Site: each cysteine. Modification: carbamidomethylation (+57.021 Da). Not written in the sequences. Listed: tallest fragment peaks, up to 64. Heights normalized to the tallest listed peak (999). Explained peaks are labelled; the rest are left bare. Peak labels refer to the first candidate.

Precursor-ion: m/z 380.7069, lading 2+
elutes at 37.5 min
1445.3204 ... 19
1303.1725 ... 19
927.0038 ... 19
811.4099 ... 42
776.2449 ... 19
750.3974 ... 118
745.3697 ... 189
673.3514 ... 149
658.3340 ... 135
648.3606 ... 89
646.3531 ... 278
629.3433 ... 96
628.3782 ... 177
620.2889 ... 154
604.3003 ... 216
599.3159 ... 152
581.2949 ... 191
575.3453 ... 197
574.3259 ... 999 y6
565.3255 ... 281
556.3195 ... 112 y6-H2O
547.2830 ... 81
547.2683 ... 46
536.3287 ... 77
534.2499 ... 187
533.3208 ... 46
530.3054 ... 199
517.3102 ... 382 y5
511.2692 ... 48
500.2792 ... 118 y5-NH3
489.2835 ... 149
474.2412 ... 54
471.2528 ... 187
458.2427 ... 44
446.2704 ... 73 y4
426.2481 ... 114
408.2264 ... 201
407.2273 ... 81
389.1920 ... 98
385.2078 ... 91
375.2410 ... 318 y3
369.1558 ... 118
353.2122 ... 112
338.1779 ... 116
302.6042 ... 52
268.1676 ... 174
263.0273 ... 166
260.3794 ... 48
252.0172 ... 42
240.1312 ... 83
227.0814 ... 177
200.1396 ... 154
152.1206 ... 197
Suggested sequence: WGAAVTR
Probability correct: 98%
PTMs: none
Molecular formula: C34H53N11O9
Precursor error: -4.6 ppm
Bond coverage: 4 of 6
From protein: 3-keto-steroid reductase erg27 (erg27, O74732)
Protein's organism: Schizosaccharomyces pombe
Precursor neutral mass: 759.399 Da

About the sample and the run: The sample is from Schizosaccharomyces pombe 927. Sample conditions: material: mitochondria; extract: anti-cMyc immunoprecipitate. enzyme=trypsin. Run on timsTOF Pro.